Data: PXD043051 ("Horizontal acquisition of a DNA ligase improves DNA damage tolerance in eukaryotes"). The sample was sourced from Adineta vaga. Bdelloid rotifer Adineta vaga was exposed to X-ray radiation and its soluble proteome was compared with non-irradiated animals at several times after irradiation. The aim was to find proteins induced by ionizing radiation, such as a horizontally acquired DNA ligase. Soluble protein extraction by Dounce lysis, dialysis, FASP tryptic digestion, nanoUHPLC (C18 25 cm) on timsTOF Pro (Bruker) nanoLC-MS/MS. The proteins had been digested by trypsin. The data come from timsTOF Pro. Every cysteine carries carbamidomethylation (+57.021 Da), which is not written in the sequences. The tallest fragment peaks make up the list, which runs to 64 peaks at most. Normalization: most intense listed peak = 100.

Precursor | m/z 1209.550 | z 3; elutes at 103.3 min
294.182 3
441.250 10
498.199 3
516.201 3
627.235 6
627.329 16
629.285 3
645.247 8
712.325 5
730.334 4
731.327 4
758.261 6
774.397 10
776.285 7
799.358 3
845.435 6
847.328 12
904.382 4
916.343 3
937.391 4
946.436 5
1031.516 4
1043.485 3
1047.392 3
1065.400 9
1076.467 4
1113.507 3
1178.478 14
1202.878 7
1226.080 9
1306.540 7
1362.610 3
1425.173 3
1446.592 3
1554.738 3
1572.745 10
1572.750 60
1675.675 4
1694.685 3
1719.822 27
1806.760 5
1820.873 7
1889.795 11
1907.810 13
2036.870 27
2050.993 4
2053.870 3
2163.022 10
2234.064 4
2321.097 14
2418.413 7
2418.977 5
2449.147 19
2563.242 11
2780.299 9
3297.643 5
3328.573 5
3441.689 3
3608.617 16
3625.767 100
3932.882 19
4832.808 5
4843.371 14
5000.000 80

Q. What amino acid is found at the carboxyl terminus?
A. That is lysine (K).

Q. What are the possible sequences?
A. ENSANEMASMIQSANDLTFPLEDSWAFWFFK
Certainty: firm

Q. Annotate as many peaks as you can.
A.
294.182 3 y2
441.250 10 y3
498.199 3 b5-H2O
516.201 3 b5
627.235 6 b6-H2O
627.329 16 y4
629.285 3 ?
645.247 8 b6
712.325 5 ?
730.334 4 ?
731.327 4 ?
758.261 6 ?
774.397 10 y5
776.285 7 b7
799.358 3 ?
845.435 6 y6
847.328 12 b8
904.382 4 ?
916.343 3 b9-H2O
937.391 4 ?
946.436 5 ?
1031.516 4 y7
1043.485 3 ?
1047.392 3 b10-H2O
1065.400 9 b10
1076.467 4 ?
1113.507 3 ?
1178.478 14 b11
1202.878 7 ?
1226.080 9 ?
1306.540 7 b12
1362.610 3 y10
1425.173 3 ?
1446.592 3 b14-H2O
1554.738 3 y12-H2O
1572.745 10 ?
1572.750 60 y12
1675.675 4 b16-H2O
1694.685 3 ?
1719.822 27 y13
1806.760 5 b17
1820.873 7 y14
1889.795 11 b18-H2O
1907.810 13 b18
2036.870 27 b19-H2O
2050.993 4 ?
2053.870 3 ?
2163.022 10 y17
2234.064 4 y18
2321.097 14 y19
2418.413 7 ?
2418.977 5 ?
2449.147 19 y20
2563.242 11 ?
2780.299 9 y23
3297.643 5 ?
3328.573 5 ?
3441.689 3 ?
3608.617 16 ?
3625.767 100 ?
3932.882 19 ?
4832.808 5 ?
4843.371 14 ?
5000.000 80 ?

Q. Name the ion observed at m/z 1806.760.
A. The peak at m/z 1806.760 is assigned to b17, which represents the first 17 residues (ENSANEMASMIQSANDL), charge 1+.

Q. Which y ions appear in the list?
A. y2, y3, y4, y5, y6, y7, y10, y12, y13, y14, y17, y18, y19, y20 and y23.

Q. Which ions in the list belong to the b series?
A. b5, b6, b7, b8, b10, b11, b12, b17 and b18.

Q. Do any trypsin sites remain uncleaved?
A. Count: 0.